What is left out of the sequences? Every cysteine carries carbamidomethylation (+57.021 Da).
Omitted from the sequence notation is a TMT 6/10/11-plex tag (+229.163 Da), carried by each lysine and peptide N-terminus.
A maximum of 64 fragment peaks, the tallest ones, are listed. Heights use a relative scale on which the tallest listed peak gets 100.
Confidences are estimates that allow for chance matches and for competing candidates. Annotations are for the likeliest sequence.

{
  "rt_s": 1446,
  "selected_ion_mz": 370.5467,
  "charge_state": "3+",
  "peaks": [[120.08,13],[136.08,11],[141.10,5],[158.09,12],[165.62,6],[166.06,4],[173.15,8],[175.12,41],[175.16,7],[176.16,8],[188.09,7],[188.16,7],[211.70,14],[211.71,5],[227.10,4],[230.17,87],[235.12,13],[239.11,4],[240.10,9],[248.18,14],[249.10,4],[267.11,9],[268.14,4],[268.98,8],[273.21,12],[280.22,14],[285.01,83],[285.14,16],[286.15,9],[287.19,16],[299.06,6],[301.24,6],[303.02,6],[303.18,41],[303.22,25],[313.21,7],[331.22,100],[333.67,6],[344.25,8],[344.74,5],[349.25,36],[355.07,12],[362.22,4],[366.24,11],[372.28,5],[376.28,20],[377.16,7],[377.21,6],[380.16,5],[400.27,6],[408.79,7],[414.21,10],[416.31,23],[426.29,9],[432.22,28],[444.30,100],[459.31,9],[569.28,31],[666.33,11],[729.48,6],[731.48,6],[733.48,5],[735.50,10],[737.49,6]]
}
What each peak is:
- y1, 175.12
- y2, 303.18
- y3, 432.22
- y4, 569.28
- y4^2, 285.14
- y5, 666.33
- y5^2, 333.67
- b1, 331.22
- b2, 444.30
- y1-NH3, 158.09
- y2-NH3, 286.15
- y3-H2O, 414.21
- b2-H2O, 426.29
- a1, 303.22
- a2, 416.31
- internal PH, 235.12
- internal HE-CO, 239.11
- internal HE-H2O, 249.10
- internal HE, 267.11
- whole tag, 230.17
Potential peptides:
* TLPHEQR (confident, 99%)
Mods: only the fixed ones
Formula: C45[13C]4H81N14[15N]O14
Theoretical neutral mass: 1108.6192 Da
Precursor error: -0.8 ppm
Explained intensity: 56%
Backbone bonds with an ion: 6 of 6

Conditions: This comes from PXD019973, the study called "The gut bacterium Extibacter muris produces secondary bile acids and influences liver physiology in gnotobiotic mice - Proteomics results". The origin of the sample is Mus musculus. Conditions of this sample: material: liver. Proteolysis was carried out with trypsin. Source instrument: Q Exactive HF.